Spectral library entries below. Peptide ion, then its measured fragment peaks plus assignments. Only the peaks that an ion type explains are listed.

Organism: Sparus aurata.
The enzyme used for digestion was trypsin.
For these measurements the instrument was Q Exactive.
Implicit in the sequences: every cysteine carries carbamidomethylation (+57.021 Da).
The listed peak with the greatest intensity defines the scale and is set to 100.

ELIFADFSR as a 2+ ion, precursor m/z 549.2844
[86.097, 100%](immonium L/I) [120.080, 26%](immonium F) [215.138, 22%](a2) [742.348, 20%](y6) [595.280, 13%](y5)
[243.133, 11%](b2) [84.045, 8%](immonium E-H2O) [409.217, 8%](y3) [175.118, 7%](y1) [855.431, 7%](y7)
[102.055, 6%](a1) [524.243, 5%](y4) [199.180, 4%](int LI-CO) [233.164, 4%](int IF-CO) [225.122, 4%](b2-H2O)
[227.174, 3%](int LI) [88.039, 3%](immonium D) [261.159, 2%](int IF) [158.092, 2%](y1-NH3) [245.123, 2%](y2-NH3)
[334.138, 2%](int FAD) [235.107, 1%](int FS) [338.206, 1%](b3-H2O) [191.117, 1%](int FA-CO) [262.151, 1%](y2)
[112.087, 1%](immonium R-NH3) [207.112, 1%](int FS-CO) [356.216, 1%](b3) [219.112, 1%](int FA)
Match confidence: high, 99%

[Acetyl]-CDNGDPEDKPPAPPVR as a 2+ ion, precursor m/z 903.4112
[733.432, 100%](y7) [601.826, 41%](y11²⁺) [468.290, 35%](y4) [1202.646, 32%](y11) [470.222, 24%](int PEDK)
[203.047, 22%](b1) [342.128, 21%](int DPE) [861.528, 16%](y8) [227.101, 13%](int PE) [402.124, 11%](int DNGD)
[636.380, 9%](y6) [175.118, 9%](y1) [744.870, 7%](y14²⁺) [451.266, 6%](y4-NH3) [1338.509, 6%](b12)
[431.267, 5%](y8²⁺) [199.107, 5%](int PE-CO) [244.127, 5%](int DK) [175.052, 4%](a1)
Match confidence: high, 99%

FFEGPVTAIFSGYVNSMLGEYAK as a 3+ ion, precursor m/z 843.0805
[1012.469, 100%](y9) [567.275, 70%](y5) [267.148, 69%](a2) [680.358, 60%](y6) [381.211, 57%](y3)
[898.429, 51%](y8) [1111.538, 50%](y10) [295.142, 46%](b2) [218.149, 45%](y2) [201.122, 44%](y2-NH3)
[849.411, 40%](b8) [300.153, 40%](int LGE) [962.495, 38%](b9) [254.149, 34%](int GPV) [811.398, 30%](y7)
[1331.626, 30%](y12) [831.401, 26%](b8-H2O) [200.138, 26%](y2-H2O) [510.256, 25%](y4) [1419.666, 24%](y13 13C)
[1418.659, 20%](y13) [1566.729, 19%](y14 13C) [292.128, 19%](int FSG) [369.212, 18%](int PVTA) [274.117, 18%](int FSG-H2O)
[1235.606, 18%](b12-H2O) [944.490, 17%](b9-H2O) [272.158, 17%](int VTA) [355.196, 16%](int GPVT) [463.218, 15%](int LGEY)
[333.120, 15%](int NSM) [1565.717, 15%](y14) [334.138, 15%](int FEG) [481.206, 15%](b4) [760.364, 15%](b7-H2O)
[778.372, 15%](b7) [308.123, 15%](int SGY)
Match confidence: high, 99%

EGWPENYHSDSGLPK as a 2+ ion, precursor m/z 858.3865
[244.164, 100%](y2) [159.091, 87%](immonium W) [672.810, 49%](y12²⁺ 13C) [672.312, 48%](y12²⁺) [129.102, 41%](y1-H2O)
[136.075, 34%](immonium Y) [147.112, 24%](y1) [226.153, 21%](y2-H2O) [840.420, 20%](y8) [1343.617, 18%](y12)
[130.085, 15%](y1-NH3) [1117.534, 15%](y10) [703.360, 14%](y7) [501.300, 13%](y5) [849.380, 13%](precursor-H2O²⁺)
[504.209, 13%](int PENY) [341.143, 12%](int PEN) [373.151, 10%](b3)
Match confidence: high, 99%

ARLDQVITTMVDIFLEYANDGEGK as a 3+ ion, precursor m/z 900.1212
[1343.694, 100%](b12) [1101.609, 79%](a10) [853.364, 74%](y8) [690.302, 48%](y7) [390.197, 45%](y4)
[982.404, 45%](y9) [796.464, 44%](b7) [1095.488, 42%](y10) [998.559, 37%](b9) [683.380, 33%](b6)
[897.509, 32%](b8) [204.134, 30%](y2) [619.264, 30%](y6) [1242.561, 29%](y11) [672.351, 27%](b12²⁺)
[490.778, 24%](b9-H2O²⁺) [1129.601, 22%](b10) [505.222, 19%](y5) [584.314, 18%](b5) [1457.780, 18%](b13 13C)
[1456.772, 17%](b13) [1228.665, 14%](b11) [456.255, 14%](b4) [1470.672, 14%](y13) [768.468, 13%](a7)
[980.547, 13%](b9-H2O) [346.141, 12%](int MVD) [964.401, 11%](y9-H2O) [728.891, 11%](b13²⁺) [566.305, 11%](b5-H2O)
[556.799, 11%](b10-H2O²⁺ 13C) [602.242, 11%](y6-NH3) [1603.844, 11%](b14) [556.300, 11%](b10-H2O²⁺) [244.092, 10%](int GEG)
[376.185, 10%](int DIF) [316.148, 8%](y3-NH3) [186.123, 8%](y2-H2O) [398.738, 8%](b7²⁺) [333.174, 8%](y3)
[1077.473, 8%](y10-H2O)
Match confidence: high, 99%